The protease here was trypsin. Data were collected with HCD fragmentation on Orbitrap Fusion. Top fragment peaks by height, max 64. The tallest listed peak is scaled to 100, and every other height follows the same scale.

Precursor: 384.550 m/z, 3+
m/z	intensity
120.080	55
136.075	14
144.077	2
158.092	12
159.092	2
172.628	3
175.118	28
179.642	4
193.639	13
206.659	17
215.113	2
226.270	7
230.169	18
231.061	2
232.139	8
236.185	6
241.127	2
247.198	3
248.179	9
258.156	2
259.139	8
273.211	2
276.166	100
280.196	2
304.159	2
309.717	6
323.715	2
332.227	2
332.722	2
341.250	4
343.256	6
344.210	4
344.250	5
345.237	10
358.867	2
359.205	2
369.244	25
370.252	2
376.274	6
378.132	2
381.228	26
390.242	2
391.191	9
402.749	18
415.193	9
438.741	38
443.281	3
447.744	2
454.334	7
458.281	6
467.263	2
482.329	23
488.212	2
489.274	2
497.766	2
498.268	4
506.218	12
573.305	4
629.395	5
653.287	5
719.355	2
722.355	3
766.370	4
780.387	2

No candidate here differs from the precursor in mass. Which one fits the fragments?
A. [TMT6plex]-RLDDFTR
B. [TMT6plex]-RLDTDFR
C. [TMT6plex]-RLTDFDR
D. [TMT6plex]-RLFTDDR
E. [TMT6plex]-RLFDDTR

E, that is, [TMT6plex]-RLFDDTR.

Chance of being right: 99%
Labelled peaks: 175.118 y1, 276.166 y2, 391.191 y3, 506.218 y4, 653.287 y5, 766.370 y6, 193.639 b1 2+, 323.715 b3 2+, 381.228 b4 2+, 438.741 b5 2+, 158.092 y1-NH3, 258.156 y2-H2O, 259.139 y2-NH3, 488.212 y4-H2O, 482.329 b2-NH3, 629.395 b3-NH3, 231.061 internal DD, 120.080 imm. F, 230.169 cleaved tag